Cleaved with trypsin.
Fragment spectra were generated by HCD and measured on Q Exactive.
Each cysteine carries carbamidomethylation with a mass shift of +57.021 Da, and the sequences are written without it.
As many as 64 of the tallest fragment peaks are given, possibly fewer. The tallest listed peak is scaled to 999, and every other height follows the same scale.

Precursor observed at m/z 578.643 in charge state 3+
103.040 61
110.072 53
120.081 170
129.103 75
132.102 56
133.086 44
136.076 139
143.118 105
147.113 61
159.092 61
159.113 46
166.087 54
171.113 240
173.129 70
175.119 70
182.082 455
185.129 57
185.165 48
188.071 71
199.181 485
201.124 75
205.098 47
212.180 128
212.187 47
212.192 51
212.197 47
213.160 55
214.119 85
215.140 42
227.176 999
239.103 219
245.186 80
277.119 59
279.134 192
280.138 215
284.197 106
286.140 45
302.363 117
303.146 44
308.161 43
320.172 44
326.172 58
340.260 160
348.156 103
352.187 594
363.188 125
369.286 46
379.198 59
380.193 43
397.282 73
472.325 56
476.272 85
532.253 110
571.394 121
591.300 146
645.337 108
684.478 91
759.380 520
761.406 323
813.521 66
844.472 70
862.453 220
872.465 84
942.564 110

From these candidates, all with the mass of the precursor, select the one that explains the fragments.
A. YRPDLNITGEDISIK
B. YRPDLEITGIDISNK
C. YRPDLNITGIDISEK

Candidate C.

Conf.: near certain, 99%
Peak assignments: y1-H2O (129.103), immonium Y (136.076), y1 (147.113), int GID (286.140), b2-NH3 (303.146), b2 (320.172), int PDL (326.172), y3 (363.188), b6(2+) (380.193), y4 (476.272), b4 (532.253), y5 (591.300), b5 (645.337), b6 (759.380), y7 (761.406), a7 (844.472), y8 (862.453), b7 (872.465)